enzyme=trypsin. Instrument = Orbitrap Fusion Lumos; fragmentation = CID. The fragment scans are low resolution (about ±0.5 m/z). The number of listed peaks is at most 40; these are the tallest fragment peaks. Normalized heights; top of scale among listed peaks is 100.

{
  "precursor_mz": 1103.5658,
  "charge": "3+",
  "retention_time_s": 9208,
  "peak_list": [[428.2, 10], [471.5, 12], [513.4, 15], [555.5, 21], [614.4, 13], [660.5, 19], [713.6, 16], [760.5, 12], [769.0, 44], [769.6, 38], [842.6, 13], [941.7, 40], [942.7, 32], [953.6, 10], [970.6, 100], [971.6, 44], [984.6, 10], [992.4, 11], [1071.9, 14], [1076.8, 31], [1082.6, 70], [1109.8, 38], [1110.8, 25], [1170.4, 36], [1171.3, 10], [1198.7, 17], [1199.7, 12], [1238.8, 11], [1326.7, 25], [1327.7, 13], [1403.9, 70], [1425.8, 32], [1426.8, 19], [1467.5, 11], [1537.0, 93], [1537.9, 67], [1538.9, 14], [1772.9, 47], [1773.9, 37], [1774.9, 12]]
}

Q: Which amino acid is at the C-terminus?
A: The residue is lysine (K).

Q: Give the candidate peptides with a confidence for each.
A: (+229.16)-EAALNNQPMQVM(+15.99)AEPSNEPAPALFHK(+229.16)
Conf.: 99%

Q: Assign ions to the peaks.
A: 970.6 = b7, 1537.0 = y12, 1537.9 = y12 iso1, 1772.9 = b14, 971.6 = b7 iso1, 769.0 = y12++, 941.7 = y6, 1109.8 = y8, 1773.9 = b14 iso1, 1170.4 = y19++, 1425.8 = b11, 1326.7 = b10, 1110.8 = y8 iso1, 555.5 = y8++, 1426.8 = b11 iso1, 660.5 = y3, 1198.7 = b9, 713.6 = b11++, 513.4 = y2, 1327.7 = b10 iso1, 614.4 = b4, 842.6 = b6, 1199.7 = b9 iso1, 471.5 = y6++, 1238.8 = y9, 992.4 = y16++, 1467.5 = b25++, 984.6 = y25+++, 953.6 = b7-NH3

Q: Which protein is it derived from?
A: Histone-lysine N-methyltransferase Smyd1 (Smyd1, P97443), residues 463 to 488.

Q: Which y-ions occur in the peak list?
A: y2, y3, y6, y8, y9, y12, y16, y19 and y25.

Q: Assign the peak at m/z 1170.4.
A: Assignment for m/z 1170.4: y19++, i.e. the last 19 residues (PMQVMAEPSNEPAPALFHK), charge 2+.

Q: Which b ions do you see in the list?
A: b4, b6, b7, b9, b10, b11, b14 and b25.